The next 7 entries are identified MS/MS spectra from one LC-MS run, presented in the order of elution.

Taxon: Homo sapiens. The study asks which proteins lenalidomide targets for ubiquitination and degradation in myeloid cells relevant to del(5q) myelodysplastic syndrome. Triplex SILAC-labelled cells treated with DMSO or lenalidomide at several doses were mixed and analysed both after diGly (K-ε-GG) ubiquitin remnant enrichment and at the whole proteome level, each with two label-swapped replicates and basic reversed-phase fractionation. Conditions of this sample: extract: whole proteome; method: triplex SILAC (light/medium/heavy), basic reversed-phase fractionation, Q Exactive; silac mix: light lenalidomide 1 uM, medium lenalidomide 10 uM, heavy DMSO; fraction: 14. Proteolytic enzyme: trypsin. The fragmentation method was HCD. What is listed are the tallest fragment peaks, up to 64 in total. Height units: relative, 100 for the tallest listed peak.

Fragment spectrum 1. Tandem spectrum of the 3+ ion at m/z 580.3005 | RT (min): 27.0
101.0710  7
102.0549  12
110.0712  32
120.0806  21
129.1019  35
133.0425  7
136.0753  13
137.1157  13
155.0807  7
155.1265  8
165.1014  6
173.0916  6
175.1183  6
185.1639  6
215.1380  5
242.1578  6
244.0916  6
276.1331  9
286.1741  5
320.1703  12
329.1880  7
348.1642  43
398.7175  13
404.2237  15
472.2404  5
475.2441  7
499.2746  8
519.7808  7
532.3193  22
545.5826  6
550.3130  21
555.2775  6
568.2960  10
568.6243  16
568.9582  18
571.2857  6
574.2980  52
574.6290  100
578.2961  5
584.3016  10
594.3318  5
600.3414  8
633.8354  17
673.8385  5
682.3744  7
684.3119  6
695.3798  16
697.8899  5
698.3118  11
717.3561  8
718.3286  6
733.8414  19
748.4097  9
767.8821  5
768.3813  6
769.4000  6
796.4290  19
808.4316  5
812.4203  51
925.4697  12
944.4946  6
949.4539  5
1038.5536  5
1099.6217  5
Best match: QDTKVELETYKQTR (confident)
Peak annotations: [(574.6290, "prec-NH3+++"), (574.2980, "prec-H2O+++"), (532.3193, "y4"), (796.4290, "y6"), (633.8354, "y10++"), (695.3798, "y5"), (404.2237, "y3"), (136.0753, "Imm-Y"), (398.7175, "y6++"), (102.0549, "Imm-E"), (925.4697, "y7"), (584.3016, "y9++"), (748.4097, "y12++"), (499.2746, "y12+++"), (101.0710, "a1"), (519.7808, "y8++"), (244.0916, "b2"), (684.3119, "b6-NH3"), (555.2775, "b5-NH3"), (175.1183, "y1"), (472.2404, "b8++"), (1038.5536, "y8"), (697.8899, "y11++")]

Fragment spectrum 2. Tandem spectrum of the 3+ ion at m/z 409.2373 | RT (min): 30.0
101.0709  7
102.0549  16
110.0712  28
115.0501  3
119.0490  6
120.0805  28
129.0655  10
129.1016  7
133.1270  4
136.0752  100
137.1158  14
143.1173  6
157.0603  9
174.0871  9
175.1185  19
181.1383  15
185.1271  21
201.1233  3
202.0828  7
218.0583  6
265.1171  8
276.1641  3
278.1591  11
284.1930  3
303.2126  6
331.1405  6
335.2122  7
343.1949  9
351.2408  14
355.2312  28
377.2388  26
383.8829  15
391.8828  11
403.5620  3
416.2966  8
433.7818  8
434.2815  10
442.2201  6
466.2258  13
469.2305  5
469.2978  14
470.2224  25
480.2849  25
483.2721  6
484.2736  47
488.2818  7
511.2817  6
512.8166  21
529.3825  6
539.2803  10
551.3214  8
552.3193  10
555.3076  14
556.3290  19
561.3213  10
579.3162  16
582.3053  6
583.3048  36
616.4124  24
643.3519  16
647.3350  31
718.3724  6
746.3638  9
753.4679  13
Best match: NSSALHSLLKR (confident)
Peak annotations: [(110.0712, "Imm-H"), (377.2388, "y6++"), (616.4124, "y5"), (512.8166, "y9++"), (556.3290, "y10++"), (175.1185, "y1"), (469.2978, "y8++"), (753.4679, "y6"), (174.0871, "a2"), (416.2966, "y3"), (433.7818, "y7++"), (202.0828, "b2"), (529.3825, "y4"), (303.2126, "y2"), (403.5620, "prec-NH3+++")]

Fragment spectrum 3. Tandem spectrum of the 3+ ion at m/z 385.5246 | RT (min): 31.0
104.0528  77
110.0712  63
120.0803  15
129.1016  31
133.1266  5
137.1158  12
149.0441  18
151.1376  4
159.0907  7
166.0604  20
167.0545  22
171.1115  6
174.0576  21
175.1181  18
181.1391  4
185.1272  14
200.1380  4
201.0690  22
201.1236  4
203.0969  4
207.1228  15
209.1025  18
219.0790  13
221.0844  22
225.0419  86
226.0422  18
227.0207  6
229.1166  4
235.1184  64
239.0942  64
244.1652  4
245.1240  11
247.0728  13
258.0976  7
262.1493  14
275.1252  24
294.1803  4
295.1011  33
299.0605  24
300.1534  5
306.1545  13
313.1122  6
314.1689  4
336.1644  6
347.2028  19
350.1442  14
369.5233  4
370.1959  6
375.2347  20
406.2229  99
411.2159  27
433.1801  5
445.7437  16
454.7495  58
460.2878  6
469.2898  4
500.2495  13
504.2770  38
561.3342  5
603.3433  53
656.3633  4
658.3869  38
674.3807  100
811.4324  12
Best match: MDPHAVEISR (confident)
Peak annotations: [(674.3807, "y6"), (406.2229, "y7++"), (104.0528, "Imm-M"), (235.1184, "internal-PH"), (110.0712, "Imm-H"), (454.7495, "y8++"), (603.3433, "y5"), (504.2770, "y4"), (375.2347, "y3"), (175.1181, "y1"), (209.1025, "internal-HA"), (445.7437, "y8-H2O++"), (207.1228, "internal-PH-CO"), (262.1493, "y2"), (350.1442, "internal-DPH"), (306.1545, "internal-PHA"), (219.0790, "a2"), (247.0728, "b2"), (811.4324, "y7"), (245.1240, "y2-NH3"), (171.1115, "internal-AV"), (300.1534, "internal-AVE"), (201.1236, "internal-IS"), (656.3633, "y6-H2O"), (229.1166, "internal-VE")]

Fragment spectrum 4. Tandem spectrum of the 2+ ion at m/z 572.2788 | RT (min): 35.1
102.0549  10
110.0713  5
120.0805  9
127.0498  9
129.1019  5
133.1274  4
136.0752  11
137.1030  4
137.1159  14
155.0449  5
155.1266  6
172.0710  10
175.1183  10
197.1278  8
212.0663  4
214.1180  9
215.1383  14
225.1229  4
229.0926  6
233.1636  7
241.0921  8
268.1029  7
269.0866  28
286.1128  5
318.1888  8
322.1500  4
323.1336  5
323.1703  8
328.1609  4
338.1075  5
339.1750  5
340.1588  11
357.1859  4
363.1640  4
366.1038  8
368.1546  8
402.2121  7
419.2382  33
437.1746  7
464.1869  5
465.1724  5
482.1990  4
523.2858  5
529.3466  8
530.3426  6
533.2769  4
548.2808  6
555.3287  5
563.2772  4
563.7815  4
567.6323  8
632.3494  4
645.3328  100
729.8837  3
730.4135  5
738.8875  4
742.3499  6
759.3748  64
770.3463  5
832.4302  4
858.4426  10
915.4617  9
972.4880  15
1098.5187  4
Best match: GNGGVNPEPFR (confident)
Peak annotations: [(645.3328, "y5"), (759.3748, "y6"), (419.2382, "y3"), (269.0866, "b4-NH3"), (972.4880, "y9"), (172.0710, "b2"), (175.1183, "y1"), (858.4426, "y7"), (102.0549, "Imm-E"), (915.4617, "y8"), (120.0805, "Imm-F"), (214.1180, "internal-VN"), (323.1703, "y5++"), (368.1546, "b5-NH3"), (268.1029, "b4-H2O"), (402.2121, "y3-NH3"), (742.3499, "y6-NH3"), (229.0926, "b3"), (548.2808, "y4"), (155.0449, "b2-NH3"), (286.1128, "b4"), (563.7815, "prec-H2O++ 13C"), (482.1990, "b6-NH3"), (212.0663, "b3-NH3"), (563.2772, "prec-H2O++"), (328.1609, "internal-NGGV")]

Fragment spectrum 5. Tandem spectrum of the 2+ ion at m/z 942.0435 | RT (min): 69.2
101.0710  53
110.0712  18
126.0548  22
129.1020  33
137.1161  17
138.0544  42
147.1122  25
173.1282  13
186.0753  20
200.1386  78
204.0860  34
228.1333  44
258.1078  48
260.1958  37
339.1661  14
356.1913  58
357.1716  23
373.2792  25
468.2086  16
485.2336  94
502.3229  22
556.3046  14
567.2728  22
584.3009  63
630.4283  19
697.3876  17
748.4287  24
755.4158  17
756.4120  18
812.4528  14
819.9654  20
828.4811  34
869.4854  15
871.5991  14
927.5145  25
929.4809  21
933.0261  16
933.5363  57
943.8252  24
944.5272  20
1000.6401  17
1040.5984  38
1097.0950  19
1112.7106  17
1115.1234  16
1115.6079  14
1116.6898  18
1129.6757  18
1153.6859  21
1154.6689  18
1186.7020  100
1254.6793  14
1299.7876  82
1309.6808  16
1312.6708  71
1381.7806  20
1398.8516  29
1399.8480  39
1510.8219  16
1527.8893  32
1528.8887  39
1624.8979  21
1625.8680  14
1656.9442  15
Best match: NLQEVLGEEKLKEILK (confident)
Peak annotations: [(1186.7020, "y10"), (485.2336, "b4"), (1299.7876, "y11"), (200.1386, "a2"), (584.3009, "b5"), (356.1913, "b3"), (933.5363, "prec-NH3++"), (101.0710, "Imm-Q"), (258.1078, "internal-QE"), (228.1333, "b2"), (1528.8887, "y13 13C"), (1399.8480, "y12 13C"), (260.1958, "y2"), (828.4811, "y14++"), (129.1020, "y1-H2O"), (1527.8893, "y13"), (1398.8516, "y12"), (147.1122, "y1"), (373.2792, "y3"), (502.3229, "y4"), (567.2728, "b5-NH3"), (1381.7806, "b12"), (819.9654, "y14-NH3++"), (1129.6757, "y9"), (697.3876, "b6"), (1000.6401, "y8"), (1510.8219, "b13"), (468.2086, "b4-NH3"), (933.0261, "prec-H2O++"), (812.4528, "b14++"), (871.5991, "y7"), (339.1661, "b3-NH3"), (556.3046, "a5")]

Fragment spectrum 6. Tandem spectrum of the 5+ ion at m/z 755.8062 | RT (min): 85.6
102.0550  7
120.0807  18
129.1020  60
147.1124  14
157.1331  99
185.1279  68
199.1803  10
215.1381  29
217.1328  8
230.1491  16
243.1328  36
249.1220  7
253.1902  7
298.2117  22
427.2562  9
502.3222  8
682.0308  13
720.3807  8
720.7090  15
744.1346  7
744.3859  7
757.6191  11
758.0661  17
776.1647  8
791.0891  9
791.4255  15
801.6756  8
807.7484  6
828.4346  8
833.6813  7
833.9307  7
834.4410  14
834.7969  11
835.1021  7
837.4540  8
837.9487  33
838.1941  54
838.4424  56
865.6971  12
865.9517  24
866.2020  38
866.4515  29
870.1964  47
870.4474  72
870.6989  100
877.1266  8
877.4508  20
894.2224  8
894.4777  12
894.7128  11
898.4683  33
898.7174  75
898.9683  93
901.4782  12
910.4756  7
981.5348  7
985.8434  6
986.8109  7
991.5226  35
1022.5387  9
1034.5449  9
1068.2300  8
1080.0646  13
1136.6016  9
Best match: ALIEFTKPFVEEVIDNKENSLENEKLKDELLK (probable)
Peak annotations: [(157.1331, "a2"), (185.1279, "b2"), (129.1020, "y1-H2O"), (991.5226, "y25+++"), (866.4515, "b15++"), (298.2117, "b3"), (120.0807, "Imm-F"), (758.0661, "y19+++"), (791.4255, "y20+++ 13C"), (720.7090, "y18+++ 13C"), (147.1124, "y1"), (682.0308, "y17+++"), (1080.0646, "y18++"), (901.4782, "y15++"), (791.0891, "y20+++"), (1136.6016, "y19++"), (427.2562, "b4"), (1022.5387, "y17++"), (502.3222, "y4"), (877.1266, "y22+++"), (828.4346, "y14-NH3++"), (720.3807, "y18+++"), (102.0550, "Imm-E")]

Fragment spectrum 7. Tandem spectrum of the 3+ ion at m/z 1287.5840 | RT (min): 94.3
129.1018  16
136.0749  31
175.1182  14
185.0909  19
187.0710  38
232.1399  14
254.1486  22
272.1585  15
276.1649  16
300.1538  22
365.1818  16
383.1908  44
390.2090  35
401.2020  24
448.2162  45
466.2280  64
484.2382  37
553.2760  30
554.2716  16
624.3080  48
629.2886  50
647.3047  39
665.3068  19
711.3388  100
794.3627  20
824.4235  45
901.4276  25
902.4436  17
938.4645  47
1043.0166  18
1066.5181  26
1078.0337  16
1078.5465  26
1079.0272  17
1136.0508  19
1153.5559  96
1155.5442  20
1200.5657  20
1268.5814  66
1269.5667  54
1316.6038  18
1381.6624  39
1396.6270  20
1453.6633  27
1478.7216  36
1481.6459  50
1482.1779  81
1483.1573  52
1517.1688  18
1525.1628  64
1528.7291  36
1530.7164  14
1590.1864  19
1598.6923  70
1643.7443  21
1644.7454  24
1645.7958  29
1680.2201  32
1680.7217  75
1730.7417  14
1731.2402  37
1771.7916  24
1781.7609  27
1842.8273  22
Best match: EGITTYFSGNC(+57.02)TMEDAKLAQDFLDSQNLSAYNTR (confident)
Peak annotations: [(711.3388, "y6"), (1153.5559, "y10"), (1680.7217, "y29++ 13C"), (1598.6923, "y28++"), (1268.5814, "y11"), (1525.1628, "y27++"), (1481.6459, "y26++"), (624.3080, "y5"), (938.4645, "y8"), (824.4235, "y7"), (383.1908, "b4-H2O"), (1381.6624, "y12"), (647.3047, "b6-H2O"), (187.0710, "b2"), (1731.2402, "y30++ 13C"), (484.2382, "b5-H2O"), (1528.7291, "y13"), (390.2090, "y3"), (1680.2201, "y29++"), (136.0749, "Imm-Y"), (553.2760, "y4"), (1066.5181, "y9"), (401.2020, "b4"), (1771.7916, "y15"), (1644.7454, "y14 13C"), (1842.8273, "y16"), (300.1538, "b3"), (1643.7443, "y14"), (794.3627, "b7-H2O"), (1590.1864, "y28-NH3++"), (665.3068, "b6"), (1078.0337, "y19++"), (276.1649, "y2"), (272.1585, "a3"), (175.1182, "y1"), (1730.7417, "y30++")]